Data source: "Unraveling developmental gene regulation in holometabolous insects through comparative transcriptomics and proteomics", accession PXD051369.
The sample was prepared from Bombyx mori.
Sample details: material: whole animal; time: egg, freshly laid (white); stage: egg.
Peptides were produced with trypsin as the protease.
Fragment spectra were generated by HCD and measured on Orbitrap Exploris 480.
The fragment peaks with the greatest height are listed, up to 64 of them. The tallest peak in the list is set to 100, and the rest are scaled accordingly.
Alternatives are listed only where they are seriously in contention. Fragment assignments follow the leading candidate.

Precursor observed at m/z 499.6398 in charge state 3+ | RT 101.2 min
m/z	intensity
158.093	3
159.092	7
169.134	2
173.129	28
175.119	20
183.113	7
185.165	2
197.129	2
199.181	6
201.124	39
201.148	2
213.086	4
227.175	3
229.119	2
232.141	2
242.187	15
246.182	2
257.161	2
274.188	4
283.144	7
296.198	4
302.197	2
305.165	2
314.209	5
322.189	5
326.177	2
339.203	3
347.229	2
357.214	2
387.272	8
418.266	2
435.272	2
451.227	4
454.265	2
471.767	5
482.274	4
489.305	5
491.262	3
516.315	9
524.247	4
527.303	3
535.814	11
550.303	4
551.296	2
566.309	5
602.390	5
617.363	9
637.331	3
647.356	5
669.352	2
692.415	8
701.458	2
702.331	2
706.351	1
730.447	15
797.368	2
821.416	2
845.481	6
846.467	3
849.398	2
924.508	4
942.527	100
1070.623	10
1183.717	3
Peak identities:
- 175.12: y1 +R
- 274.19: y2 +V
- 387.27: y3 +L
- 516.32: y4 +E
- 617.36: y5 +T
- 730.45: y6 +L
- 845.48: y7 +D
- 942.53: y8 +P
- 471.77: y8 2+
- 1070.62: y9 +K
- 535.81: y9 2+
- 1183.72: y10 +L
- 692.42: y12 2+ +SL
- 201.12: b2 +IS
- 314.21: b3 +L
- 158.09: y1-NH3
- 257.16: y2-NH3
- 357.21: y6-NH3 2+
- 924.51: y8-H2O
- 527.30: y9-NH3 2+
- 183.11: b2-H2O
- 296.20: b3-H2O
- 173.13: a2
- 199.18: internal-LL-CO
- 213.09: internal-PD
- 227.18: internal-LL
- 229.12: internal-DL
- 242.19: internal-LK
- 454.27: internal-LKPD
Candidates:
* ISLLKPDLTELVR	0.99
Mods: none
Formula: C68H121N17O20
Monoisotopic mass: 1495.8974 Da
Precursor mass error: +0.1 ppm
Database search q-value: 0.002
Organism: Bombyx mori
Measured neutral mass: 1495.898 Da